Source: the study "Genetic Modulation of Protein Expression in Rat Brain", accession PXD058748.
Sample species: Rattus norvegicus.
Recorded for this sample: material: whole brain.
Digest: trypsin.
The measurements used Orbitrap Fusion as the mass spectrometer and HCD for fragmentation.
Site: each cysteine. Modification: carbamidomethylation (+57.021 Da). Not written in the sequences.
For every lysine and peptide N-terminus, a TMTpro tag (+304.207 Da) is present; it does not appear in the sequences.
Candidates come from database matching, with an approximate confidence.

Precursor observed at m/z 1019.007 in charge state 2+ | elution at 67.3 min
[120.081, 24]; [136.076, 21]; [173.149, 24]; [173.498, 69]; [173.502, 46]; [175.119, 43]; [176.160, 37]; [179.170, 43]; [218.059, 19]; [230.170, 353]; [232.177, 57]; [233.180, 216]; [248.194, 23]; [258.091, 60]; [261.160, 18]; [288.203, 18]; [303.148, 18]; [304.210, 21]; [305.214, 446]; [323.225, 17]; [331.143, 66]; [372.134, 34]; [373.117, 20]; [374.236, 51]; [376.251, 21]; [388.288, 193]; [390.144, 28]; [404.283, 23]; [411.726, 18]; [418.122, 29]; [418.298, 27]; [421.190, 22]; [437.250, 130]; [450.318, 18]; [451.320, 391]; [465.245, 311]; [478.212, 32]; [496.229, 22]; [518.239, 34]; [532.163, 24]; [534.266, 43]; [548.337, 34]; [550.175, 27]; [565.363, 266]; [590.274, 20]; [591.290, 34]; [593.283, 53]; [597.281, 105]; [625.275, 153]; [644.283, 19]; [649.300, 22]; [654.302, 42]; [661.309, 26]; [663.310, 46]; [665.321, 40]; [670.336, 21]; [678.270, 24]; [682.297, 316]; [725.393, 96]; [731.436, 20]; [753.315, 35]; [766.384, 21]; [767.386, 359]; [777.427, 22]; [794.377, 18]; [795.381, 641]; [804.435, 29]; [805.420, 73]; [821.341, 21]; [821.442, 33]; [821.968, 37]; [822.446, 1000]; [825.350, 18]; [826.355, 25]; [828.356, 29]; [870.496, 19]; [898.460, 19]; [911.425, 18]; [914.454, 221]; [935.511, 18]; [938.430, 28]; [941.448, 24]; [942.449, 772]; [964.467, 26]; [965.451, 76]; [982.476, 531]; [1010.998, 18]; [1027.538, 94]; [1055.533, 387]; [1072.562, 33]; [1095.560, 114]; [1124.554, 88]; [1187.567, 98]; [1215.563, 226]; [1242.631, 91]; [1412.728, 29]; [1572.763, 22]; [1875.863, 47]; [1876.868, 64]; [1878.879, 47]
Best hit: CCGLFICPCNK, probability 99%
PTMs: only the fixed ones
Molecular formula: C74[13C]14H143N19[15N]4O23S4
Share of listed intensity explained: 75%
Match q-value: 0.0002
Measured neutral mass: 2035.999 Da
Labelled peaks: 822.446: y4, 942.449: b5, 795.381: b4, 982.476: y5, 305.214: tag ion, 451.320: y1, 1055.533: b6, 767.386: a4, 682.297: b3, 465.245: b1, 565.363: y2, 1215.563: b7, 914.454: a5, 625.275: b2, 437.250: a1, 1095.560: y6, 597.281: a2, 1187.567: a7, 725.393: y3, 1027.538: a6, 1242.631: y7, 965.451: y5-NH3, 805.420: y4-NH3, 331.143: internal CGL, 258.091: internal CP, 654.302: a3, 372.134: internal PCN, 518.239: internal FICP, 548.337: y2-NH3, 478.212: internal CGLF, 804.435: y4-H2O, 1412.728: y9, 418.122: internal CPC, 120.081: immonium F, 532.163: internal CPCN, 1572.763: y10, 421.190: internal FIC, 218.059: internal CG, 261.160: internal LF